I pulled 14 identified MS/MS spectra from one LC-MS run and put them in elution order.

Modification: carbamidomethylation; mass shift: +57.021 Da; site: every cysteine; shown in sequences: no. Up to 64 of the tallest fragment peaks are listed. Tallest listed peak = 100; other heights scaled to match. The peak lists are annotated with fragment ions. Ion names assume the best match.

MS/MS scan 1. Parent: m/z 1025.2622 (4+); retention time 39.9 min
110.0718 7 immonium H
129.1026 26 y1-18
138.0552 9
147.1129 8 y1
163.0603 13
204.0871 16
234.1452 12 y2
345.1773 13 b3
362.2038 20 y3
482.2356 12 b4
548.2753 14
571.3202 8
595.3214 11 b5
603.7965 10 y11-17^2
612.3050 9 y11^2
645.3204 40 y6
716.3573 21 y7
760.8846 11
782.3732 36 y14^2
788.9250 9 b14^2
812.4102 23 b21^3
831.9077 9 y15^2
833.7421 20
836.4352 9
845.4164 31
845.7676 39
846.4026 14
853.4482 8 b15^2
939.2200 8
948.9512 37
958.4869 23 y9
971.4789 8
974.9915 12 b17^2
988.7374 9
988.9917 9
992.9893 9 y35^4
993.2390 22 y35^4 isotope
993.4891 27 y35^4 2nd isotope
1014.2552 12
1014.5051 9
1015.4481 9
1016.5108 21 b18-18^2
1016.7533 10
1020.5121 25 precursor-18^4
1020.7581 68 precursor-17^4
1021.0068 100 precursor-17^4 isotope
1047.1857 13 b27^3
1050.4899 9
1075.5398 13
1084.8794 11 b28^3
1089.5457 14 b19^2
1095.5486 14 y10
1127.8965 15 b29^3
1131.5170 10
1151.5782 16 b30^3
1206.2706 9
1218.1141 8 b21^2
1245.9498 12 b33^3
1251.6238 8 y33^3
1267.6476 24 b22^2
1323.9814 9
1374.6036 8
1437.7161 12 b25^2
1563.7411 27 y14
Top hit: KSEHLSVRPQTALEENETQKEVPQDQHLEAPADQSK selected as M+1 (90%)

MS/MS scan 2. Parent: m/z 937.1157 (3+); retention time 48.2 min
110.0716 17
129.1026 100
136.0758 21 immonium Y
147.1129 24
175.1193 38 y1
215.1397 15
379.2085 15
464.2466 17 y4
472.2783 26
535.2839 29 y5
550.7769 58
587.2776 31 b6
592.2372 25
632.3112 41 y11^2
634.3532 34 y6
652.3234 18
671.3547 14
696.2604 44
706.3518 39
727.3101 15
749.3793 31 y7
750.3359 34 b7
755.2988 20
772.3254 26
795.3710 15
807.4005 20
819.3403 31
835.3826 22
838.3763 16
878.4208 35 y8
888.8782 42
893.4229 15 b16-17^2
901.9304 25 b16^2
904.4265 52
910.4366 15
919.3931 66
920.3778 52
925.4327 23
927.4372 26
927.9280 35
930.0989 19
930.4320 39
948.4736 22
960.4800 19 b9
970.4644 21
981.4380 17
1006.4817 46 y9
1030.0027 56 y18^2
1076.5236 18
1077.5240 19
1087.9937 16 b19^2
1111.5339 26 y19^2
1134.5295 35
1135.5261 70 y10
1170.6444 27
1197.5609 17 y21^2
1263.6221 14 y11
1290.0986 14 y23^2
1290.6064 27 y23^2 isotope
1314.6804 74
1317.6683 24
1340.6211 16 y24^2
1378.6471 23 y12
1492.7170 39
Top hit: KTGQGDYPLNNELDKEQEDVASTTR selected as M+1 (90%)

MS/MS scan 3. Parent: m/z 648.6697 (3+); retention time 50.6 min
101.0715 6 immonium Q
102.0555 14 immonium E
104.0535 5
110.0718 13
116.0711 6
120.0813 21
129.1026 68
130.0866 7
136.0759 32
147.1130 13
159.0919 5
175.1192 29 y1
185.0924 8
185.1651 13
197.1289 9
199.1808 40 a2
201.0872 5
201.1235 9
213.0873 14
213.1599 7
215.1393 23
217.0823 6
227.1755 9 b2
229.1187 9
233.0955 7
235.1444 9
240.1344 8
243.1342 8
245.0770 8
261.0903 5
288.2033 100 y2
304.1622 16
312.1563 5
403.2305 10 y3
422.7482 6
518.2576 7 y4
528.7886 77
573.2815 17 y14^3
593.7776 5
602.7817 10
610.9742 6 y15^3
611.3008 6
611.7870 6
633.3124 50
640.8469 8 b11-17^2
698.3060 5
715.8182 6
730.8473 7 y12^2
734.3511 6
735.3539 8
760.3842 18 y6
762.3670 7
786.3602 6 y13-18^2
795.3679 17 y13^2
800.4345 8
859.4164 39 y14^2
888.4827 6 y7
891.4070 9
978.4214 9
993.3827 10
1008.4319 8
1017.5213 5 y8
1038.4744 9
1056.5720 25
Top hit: LIKEDQEAEKLEDDIR (99%)

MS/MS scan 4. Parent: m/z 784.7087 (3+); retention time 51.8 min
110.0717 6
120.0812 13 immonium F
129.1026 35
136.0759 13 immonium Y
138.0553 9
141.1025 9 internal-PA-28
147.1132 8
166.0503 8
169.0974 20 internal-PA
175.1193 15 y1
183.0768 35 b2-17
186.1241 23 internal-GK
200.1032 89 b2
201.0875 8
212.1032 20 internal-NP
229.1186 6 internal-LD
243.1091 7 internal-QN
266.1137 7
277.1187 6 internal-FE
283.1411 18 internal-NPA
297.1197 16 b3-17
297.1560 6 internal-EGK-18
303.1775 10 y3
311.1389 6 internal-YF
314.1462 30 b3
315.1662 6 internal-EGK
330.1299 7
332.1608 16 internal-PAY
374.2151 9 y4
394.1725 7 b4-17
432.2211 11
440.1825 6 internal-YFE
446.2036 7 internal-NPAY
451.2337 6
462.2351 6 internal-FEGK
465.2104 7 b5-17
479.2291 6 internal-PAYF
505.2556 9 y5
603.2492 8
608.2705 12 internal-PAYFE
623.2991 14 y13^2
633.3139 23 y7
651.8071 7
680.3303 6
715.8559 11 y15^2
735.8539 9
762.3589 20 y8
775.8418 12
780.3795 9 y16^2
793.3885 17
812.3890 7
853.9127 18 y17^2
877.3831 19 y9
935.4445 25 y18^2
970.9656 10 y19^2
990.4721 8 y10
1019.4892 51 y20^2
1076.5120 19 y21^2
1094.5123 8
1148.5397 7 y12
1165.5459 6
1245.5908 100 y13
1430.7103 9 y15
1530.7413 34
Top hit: AQNPAYFEGKPASLDEGAMAGAR selected as M+1 (90%)

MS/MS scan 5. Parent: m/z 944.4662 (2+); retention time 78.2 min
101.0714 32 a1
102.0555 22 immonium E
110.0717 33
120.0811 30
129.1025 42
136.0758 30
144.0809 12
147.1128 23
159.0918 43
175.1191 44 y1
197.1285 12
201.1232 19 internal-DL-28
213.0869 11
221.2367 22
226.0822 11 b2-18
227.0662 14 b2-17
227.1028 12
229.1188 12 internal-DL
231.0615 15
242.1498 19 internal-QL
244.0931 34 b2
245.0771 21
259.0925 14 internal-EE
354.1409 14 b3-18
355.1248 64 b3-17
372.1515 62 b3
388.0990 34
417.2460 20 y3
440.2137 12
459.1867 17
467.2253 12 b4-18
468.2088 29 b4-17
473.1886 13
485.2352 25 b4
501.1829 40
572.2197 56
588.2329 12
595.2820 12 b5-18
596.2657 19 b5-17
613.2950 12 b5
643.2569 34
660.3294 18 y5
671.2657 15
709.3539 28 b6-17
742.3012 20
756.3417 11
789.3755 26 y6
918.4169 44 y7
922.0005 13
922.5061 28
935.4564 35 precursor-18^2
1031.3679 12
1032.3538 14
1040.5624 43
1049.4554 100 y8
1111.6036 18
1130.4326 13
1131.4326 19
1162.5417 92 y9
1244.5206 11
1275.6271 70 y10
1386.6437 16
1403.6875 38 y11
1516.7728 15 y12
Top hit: QDQLQLLMEEQDLER (90%)

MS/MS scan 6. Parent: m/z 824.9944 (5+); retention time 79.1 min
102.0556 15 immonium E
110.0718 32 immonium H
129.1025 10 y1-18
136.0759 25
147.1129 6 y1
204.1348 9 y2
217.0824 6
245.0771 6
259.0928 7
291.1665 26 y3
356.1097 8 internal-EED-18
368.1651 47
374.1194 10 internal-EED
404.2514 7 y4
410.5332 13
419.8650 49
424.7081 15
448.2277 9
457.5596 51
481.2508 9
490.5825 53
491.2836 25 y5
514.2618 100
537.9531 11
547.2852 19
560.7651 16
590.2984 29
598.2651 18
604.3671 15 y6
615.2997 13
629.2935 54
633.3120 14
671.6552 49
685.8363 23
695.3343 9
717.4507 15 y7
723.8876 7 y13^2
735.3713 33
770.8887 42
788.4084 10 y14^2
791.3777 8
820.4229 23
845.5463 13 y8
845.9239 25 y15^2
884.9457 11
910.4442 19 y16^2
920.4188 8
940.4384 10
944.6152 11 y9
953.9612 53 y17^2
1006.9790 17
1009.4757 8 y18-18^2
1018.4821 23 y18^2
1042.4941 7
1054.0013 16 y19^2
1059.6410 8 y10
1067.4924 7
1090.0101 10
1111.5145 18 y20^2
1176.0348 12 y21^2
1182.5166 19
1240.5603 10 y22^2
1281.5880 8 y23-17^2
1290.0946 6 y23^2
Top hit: [+42.0106]-CGSGPVHISGQHLVAVEEDAESEDEEEEDVKLLSISGK (90%)

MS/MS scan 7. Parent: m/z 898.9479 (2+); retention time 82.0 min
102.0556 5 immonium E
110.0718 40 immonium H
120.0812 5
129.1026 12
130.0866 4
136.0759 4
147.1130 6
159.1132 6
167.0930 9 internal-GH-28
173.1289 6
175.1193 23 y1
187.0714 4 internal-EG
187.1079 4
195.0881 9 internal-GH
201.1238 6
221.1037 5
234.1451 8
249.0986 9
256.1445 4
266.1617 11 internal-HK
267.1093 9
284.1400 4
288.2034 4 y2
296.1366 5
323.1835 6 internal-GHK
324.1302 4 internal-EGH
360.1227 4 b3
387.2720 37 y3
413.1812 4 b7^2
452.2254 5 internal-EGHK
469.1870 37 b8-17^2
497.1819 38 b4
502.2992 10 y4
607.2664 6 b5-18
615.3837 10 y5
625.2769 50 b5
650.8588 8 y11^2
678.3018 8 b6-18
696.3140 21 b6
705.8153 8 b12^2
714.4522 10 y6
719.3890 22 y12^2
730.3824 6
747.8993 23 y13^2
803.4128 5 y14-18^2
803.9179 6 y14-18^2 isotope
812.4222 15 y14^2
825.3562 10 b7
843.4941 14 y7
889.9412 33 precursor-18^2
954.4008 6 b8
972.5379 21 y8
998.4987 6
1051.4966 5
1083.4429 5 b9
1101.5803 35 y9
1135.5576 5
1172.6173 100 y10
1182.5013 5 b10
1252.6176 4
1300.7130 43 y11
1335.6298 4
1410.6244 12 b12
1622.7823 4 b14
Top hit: [+42.0106]-MEGHKAEEEVLDVLR (99%)

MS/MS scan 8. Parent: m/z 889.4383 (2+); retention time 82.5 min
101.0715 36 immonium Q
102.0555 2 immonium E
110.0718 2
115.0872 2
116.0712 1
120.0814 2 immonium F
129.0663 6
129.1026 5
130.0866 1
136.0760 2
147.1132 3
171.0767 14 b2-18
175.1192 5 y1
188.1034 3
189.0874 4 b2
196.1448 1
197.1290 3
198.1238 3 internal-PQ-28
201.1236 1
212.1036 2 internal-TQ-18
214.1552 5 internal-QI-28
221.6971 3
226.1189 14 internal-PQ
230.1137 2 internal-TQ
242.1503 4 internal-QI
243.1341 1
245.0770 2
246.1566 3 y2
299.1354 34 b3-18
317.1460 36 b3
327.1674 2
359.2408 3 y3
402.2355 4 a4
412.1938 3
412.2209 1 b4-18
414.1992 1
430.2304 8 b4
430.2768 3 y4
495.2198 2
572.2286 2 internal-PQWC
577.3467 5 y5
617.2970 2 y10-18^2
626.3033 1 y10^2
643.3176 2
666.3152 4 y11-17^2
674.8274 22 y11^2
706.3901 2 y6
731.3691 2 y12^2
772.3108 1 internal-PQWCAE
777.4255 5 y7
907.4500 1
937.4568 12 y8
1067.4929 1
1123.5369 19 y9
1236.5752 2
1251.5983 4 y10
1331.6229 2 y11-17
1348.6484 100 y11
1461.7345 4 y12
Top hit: STQIPQWCAEFALAR (99%)

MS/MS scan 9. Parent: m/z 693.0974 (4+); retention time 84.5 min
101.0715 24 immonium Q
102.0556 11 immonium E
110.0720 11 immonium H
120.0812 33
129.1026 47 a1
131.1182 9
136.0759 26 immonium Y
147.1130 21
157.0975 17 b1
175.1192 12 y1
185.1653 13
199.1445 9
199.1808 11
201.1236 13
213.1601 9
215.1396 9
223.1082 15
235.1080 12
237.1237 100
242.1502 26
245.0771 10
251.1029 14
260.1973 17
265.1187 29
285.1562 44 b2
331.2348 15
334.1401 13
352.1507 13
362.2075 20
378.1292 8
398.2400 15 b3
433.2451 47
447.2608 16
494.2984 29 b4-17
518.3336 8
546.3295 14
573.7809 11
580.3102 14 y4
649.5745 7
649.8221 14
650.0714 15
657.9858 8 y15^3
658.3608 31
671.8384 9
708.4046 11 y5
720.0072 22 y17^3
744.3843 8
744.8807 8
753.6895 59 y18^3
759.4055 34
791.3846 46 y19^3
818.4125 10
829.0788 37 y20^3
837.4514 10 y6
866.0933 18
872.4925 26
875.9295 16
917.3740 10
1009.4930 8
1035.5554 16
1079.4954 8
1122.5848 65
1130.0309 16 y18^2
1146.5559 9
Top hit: [+43.0058]-LQLLTGEHRPEDEEELEKELYR (90%)

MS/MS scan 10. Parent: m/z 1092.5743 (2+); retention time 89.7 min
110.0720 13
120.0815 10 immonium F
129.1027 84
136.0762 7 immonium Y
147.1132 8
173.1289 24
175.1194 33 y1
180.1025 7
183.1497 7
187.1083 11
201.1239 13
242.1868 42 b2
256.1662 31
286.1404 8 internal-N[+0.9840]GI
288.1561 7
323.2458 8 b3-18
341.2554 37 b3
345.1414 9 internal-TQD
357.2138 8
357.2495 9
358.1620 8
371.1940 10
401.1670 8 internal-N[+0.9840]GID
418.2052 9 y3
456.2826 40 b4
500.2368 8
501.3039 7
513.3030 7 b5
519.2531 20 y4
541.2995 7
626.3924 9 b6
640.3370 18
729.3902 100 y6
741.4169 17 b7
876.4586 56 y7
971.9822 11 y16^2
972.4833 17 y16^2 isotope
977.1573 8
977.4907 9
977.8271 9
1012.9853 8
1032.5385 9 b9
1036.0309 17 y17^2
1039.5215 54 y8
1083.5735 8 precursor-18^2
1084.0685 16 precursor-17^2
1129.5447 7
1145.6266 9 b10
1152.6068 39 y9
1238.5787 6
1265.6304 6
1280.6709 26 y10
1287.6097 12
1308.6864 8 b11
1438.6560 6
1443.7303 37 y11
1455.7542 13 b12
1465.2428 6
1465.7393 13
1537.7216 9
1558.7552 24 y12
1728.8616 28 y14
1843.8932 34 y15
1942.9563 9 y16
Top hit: IKVN[+0.9840]GIDYQLYFPITQDR (99%)

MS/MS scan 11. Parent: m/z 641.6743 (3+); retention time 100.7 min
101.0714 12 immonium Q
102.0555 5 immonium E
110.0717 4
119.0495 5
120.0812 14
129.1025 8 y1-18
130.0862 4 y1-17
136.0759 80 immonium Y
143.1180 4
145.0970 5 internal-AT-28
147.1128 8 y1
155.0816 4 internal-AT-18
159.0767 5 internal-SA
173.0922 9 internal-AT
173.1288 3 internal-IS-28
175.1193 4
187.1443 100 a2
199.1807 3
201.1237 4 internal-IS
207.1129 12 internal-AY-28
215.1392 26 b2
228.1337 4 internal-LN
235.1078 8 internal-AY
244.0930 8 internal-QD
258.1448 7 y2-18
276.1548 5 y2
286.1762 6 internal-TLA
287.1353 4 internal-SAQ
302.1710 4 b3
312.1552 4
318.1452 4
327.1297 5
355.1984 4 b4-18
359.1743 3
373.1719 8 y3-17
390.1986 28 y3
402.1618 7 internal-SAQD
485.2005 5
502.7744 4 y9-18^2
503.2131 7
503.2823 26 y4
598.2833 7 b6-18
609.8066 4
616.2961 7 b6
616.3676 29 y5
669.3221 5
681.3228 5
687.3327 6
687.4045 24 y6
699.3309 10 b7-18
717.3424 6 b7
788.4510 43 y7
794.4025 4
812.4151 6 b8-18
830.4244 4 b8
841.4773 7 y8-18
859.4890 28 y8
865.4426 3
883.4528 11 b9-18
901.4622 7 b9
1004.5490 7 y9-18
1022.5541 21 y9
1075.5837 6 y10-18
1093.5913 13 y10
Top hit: TISAQDTLAYATALLNEK (99%)

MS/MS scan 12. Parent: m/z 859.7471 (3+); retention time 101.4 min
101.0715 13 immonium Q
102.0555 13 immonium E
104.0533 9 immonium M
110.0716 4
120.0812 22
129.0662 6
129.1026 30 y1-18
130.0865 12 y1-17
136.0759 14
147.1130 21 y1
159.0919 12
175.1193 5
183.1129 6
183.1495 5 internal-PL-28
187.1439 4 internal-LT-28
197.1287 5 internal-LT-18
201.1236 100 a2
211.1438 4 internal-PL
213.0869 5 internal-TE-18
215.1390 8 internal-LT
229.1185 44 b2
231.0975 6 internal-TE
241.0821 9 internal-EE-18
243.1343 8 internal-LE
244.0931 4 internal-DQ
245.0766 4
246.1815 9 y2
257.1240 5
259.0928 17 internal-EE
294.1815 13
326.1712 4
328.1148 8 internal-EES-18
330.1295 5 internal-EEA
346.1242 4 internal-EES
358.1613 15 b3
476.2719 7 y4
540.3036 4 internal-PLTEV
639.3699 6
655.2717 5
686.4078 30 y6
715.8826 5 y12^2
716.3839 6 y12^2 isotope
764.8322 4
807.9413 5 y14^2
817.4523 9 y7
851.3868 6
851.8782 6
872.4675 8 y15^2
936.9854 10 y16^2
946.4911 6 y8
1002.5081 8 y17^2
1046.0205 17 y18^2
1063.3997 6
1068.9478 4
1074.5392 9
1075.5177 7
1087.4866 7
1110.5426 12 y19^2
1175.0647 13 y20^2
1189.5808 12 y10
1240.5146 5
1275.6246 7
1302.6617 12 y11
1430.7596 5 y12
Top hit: DLEESMEEALKLDQEMPLTEVK (99%)

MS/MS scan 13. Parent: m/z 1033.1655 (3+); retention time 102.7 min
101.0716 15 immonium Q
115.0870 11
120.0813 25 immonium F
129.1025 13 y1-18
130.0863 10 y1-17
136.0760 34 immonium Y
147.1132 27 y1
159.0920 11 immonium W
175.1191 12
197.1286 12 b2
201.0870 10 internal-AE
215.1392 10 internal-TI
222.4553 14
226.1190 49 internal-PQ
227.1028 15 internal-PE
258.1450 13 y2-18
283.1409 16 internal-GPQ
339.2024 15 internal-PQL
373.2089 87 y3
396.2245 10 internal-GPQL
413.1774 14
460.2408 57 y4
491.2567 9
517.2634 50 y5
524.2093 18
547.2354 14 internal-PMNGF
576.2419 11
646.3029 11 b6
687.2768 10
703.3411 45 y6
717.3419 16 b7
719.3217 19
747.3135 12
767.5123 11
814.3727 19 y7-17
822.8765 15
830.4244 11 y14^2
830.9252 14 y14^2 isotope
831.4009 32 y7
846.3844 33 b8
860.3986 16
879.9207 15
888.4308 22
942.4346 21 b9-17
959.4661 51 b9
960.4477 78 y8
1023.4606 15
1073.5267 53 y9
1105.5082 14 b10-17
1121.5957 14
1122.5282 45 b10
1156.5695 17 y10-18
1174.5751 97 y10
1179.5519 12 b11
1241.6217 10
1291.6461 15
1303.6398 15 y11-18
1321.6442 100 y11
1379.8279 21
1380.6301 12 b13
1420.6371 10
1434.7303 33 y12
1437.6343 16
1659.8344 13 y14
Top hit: VPMNGFAELYGSNGPQLFTIEQWGSPEK selected as M+1 (90%)

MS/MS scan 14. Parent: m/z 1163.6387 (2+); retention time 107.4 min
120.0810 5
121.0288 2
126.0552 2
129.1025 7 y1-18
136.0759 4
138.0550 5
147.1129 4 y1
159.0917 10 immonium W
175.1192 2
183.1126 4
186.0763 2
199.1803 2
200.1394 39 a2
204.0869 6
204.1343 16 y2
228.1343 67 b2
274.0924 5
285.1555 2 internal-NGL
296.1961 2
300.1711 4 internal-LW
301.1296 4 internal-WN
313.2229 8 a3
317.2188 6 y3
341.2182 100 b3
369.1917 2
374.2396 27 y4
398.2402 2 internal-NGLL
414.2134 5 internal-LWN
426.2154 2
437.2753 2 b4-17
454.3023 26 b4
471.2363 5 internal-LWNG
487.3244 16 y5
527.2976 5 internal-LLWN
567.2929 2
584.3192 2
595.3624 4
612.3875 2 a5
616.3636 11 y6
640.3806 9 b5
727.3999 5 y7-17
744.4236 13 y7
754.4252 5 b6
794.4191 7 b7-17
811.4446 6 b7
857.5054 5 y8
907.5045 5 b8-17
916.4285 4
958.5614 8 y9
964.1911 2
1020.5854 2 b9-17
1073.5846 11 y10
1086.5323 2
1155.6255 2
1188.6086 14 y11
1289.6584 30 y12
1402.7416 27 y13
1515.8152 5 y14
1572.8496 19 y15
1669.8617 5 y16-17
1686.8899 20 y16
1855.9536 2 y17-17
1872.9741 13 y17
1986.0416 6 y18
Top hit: NILLWNGLLTDDTLQELGLGK (99%)

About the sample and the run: The sample derives from Homo sapiens. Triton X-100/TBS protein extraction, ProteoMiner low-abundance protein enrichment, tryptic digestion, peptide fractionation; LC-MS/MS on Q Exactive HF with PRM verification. Conditions of this sample: material: bladder tissue; method: LC-MS/MS, Q Exactive HF. Protein digestion was performed with trypsin. Ions fragmented via HCD.